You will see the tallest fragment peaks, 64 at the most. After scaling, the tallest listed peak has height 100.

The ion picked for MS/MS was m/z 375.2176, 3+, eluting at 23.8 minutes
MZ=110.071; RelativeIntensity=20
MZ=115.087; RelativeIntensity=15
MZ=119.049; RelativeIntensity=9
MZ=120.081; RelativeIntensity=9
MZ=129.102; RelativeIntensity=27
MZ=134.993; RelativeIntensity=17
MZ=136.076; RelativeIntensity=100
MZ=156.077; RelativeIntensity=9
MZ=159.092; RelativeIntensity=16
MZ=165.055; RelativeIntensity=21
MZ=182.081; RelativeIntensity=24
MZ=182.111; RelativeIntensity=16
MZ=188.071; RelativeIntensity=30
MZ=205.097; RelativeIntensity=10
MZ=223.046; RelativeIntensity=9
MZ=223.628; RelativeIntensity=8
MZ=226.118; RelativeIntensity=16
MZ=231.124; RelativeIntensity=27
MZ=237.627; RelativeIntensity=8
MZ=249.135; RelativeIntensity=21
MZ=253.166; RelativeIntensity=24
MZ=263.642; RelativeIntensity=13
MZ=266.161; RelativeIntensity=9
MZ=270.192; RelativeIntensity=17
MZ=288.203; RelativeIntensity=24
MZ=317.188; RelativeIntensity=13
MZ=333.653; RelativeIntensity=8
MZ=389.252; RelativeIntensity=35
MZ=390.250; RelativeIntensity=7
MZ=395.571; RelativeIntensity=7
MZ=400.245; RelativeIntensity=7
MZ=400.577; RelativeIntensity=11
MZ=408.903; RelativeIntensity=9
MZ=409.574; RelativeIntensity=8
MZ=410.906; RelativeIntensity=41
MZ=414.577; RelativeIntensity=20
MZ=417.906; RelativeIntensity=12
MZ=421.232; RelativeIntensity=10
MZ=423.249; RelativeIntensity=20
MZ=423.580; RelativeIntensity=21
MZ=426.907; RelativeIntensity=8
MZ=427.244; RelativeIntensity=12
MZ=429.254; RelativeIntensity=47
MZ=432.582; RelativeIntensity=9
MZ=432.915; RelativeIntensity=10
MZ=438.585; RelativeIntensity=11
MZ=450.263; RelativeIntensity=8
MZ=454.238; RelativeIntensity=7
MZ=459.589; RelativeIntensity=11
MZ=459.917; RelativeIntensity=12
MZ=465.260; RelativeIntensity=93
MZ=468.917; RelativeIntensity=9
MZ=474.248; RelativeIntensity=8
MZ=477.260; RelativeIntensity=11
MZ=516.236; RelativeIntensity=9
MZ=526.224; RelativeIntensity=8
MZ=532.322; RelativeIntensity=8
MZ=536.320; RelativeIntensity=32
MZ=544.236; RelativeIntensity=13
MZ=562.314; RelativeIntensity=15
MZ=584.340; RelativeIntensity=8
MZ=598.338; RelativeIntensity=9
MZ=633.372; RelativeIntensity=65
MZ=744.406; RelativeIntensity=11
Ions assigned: y_3 +LRT 389.252, y_4 +F 536.320, y_5 +P 633.372, y_5(2+) 317.188, b_2 +KH 266.161, b_3(2+) +P 182.111, y_6-NH3 744.406, y_7-NH3(2+) 421.232, b_2-NH3 249.135, b_4-NH3 474.248, b_4-NH3(2+) 237.627, H immonium 110.071, F immonium 120.081
Best hit: KHPQPFLRT
Match confidence: 0.99
Modifications: none | Elemental formula: C52H82N16O12 | Matched intensity: 22% | Bond coverage: 5 of 8 | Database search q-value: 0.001 | Taxon: Homo sapiens

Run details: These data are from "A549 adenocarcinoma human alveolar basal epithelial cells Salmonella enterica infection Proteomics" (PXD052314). Organisms in this study: Escherichia coli and Homo sapiens. Sample conditions: strain: A549; material: cells. The workflow contained no protease digestion step. These are HCD spectra acquired on Orbitrap Exploris 480.